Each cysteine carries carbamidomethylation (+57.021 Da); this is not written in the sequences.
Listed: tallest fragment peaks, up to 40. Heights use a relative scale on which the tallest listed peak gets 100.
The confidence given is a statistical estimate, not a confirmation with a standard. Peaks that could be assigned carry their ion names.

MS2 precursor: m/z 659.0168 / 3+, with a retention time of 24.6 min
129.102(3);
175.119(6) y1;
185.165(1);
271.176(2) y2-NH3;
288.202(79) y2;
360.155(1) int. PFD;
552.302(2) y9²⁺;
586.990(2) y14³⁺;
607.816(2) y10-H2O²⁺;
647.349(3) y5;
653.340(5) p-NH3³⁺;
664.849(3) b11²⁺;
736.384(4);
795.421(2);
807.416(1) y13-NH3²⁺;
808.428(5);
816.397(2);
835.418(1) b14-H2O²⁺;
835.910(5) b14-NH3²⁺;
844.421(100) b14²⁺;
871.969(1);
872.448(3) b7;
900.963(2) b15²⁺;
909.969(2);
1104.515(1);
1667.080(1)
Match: SEKERLEAQTRPFDIR
Assignment confidence: good, 90%
Calculated mass: 1974.0283 Da
Precursor error: +0.1 ppm
Share of listed intensity explained: 91%
Backbone bonds with an ion: 5 of 15
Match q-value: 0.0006
Protein's organism: Homo sapiens
Precursor neutral mass: 1974.029 Da

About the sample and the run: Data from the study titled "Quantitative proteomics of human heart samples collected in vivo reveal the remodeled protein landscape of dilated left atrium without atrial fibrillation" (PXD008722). Organism: Homo sapiens. Sample conditions: material: right atrium biopsy; clinical group: mitral valve regurgitation; fraction: 8. The digestion used trypsin. Acquisition: HCD on Q Exactive.